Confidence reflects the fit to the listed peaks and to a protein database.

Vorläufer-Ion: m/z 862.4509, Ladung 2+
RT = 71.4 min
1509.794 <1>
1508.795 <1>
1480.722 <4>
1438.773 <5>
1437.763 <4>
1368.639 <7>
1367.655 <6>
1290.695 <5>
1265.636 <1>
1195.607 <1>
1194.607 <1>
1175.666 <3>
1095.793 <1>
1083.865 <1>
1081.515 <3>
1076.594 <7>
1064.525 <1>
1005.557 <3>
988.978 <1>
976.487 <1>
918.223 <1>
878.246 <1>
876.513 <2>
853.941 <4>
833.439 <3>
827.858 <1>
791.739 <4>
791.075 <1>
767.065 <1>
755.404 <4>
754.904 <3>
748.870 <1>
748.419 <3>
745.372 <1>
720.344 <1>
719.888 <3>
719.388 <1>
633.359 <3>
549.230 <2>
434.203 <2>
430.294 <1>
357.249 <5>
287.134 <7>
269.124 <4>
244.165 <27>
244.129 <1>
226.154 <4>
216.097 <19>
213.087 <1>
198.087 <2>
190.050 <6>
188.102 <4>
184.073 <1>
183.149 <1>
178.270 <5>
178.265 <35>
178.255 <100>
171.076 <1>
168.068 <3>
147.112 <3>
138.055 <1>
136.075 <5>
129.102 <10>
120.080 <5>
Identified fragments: y_1 +K at 147.112, y_2 +P at 244.165, y_3 +I at 357.249, y_6 +YLD at 748.419, y_7 +K at 876.513, y_8 +E at 1005.557, y_9 +A at 1076.594, y_10 +V at 1175.666, y_11 +D at 1290.695, y_12 +F at 1437.763, y_12++ at 719.388, y_13 +A at 1508.795, y_13++ at 754.904, b_2 +NT at 216.097, b_3 +A at 287.134, b_4 +F at 434.203, b_5 +D at 549.230, b_12 at 1367.655, b_13 +I at 1480.722, y_1-H2O at 129.102, y_2-H2O at 226.154, b_2-H2O at 198.087, b_3-H2O at 269.124, a_2 at 188.102, precursor-NH3++ at 853.941, immonium F at 120.080, immonium Y at 136.075, y_13++ M+1 at 755.404, y_12 M+1 at 1438.773, y_13 M+1 at 1509.794
Sequence: NTAFDVAEKYLDIPK
Estimated probability: 0.99
Also possible: none
PTMs: none | Molecular formula: C79H122N18O25 | Calculated mass: 1722.8829 Da | Precursor error: +2.5 ppm | Matched intensity: 43% | Backbone bonds with an ion: 11 of 14 | Source protein: Alpha-actinin-1 (ACTN1, P12814) | Residues: 206-220 | Taxon: Homo sapiens | Neutral mass: 1722.887 Da

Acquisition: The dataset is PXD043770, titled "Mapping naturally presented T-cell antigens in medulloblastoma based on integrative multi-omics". Sample: Homo sapiens. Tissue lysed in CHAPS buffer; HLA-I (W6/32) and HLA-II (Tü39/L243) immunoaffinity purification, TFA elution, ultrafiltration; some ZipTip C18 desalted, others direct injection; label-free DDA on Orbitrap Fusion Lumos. Conditions of this sample: material: brain tumor tissue; clinical group: medulloblastoma; extract: HLA class II immunoprecipitation (Tü39 and L243). The analysis was done without digesting the sample with a protease. The fragmentation method was HCD, and the measurements were made on Orbitrap Fusion Lumos.